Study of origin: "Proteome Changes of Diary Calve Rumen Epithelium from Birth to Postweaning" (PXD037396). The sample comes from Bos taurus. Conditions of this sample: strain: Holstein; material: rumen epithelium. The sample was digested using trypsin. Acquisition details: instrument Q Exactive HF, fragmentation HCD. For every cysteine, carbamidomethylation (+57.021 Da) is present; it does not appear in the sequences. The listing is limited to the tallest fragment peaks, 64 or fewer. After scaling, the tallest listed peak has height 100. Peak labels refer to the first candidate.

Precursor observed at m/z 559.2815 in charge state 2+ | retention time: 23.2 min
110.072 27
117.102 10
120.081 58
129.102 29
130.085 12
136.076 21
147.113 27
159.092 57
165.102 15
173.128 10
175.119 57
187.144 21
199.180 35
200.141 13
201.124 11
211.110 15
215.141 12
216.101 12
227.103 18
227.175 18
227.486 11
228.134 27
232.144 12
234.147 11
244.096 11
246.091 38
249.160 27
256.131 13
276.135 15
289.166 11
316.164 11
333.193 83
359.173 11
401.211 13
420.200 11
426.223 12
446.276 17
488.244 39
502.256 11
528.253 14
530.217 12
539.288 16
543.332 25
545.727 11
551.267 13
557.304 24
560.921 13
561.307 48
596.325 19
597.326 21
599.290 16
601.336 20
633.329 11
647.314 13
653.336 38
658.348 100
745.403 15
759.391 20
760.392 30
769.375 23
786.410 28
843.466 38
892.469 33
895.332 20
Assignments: 110.072: imm(H); 136.076: imm(Y); 175.119: y1; 232.144: y2; 246.091: b2; 289.166: y3; 359.173: b3; 426.223: y4; 596.325: y6; 759.391: y7
Suggested sequence: MNLYGLHGGR (almost certain, 99%)
Molecular formula: C48H76N16O13S
Calculated mass: 1116.5498 Da
Mass error: -1.3 ppm
Intensity explained: 15%
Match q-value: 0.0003
Order not fixed by the main ion series: M1-N2, G5-L6
Probably co-isolated: ADFQGISPER (2+, m/z 560.27): 488.244: y4; 601.336: y5; 658.348: y6; 786.410: y7